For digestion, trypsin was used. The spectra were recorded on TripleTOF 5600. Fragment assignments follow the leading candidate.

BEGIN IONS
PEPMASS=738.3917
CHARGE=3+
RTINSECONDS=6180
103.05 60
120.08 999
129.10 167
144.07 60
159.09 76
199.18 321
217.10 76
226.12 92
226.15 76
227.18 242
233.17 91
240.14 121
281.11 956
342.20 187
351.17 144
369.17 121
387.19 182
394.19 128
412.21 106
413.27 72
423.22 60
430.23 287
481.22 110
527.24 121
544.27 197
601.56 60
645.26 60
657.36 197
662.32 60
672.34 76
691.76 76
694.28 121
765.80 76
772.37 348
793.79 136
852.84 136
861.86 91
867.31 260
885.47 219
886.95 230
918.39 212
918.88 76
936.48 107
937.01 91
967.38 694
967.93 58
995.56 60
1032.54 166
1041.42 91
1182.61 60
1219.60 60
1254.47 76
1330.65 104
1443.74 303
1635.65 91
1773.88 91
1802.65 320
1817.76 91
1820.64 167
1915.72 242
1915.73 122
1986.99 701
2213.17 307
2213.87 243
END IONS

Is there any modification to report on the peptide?
No.

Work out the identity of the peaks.
y4 at 430.23, y5 at 544.27, y6 at 657.36, y7 at 772.37, y8 at 885.47, y9 at 1032.54, y12 at 1443.74, y15 2+ at 886.95, y16 2+ at 936.48, y17 at 1986.99, b2 at 227.18, b3 at 342.20, b9 at 995.56, y1-H2O at 129.10, y5-NH3 at 527.24, a2 at 199.18, parent at 2213.17, int(PQ) at 226.12, immonium F at 120.08, immonium W at 159.09

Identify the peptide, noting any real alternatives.
1. LIDVSNKPQWFLDINPEGK | almost certain, 99%